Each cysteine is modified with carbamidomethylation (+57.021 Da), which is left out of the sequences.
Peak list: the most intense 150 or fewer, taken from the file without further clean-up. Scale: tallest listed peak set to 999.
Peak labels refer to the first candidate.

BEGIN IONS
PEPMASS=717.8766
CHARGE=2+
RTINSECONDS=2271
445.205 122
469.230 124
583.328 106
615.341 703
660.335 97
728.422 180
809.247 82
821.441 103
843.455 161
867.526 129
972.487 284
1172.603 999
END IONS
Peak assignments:
y5 615.341
y6 +I 728.422
y7 +D 843.455
y8 +E 972.487
y10 +SI 1172.603
internal IPEE 469.230
Plausible peptides:
1) YVSIEDIPEEIK [90%]
PTMs: none
Calculated mass: 1433.7290 Da
Intensity explained: 79%
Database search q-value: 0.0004
Cleavage: one end was not made by the enzyme

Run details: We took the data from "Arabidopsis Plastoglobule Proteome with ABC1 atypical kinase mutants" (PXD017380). The specimen is from Arabidopsis thaliana. Digestion enzyme: trypsin. Instrument: Q Exactive.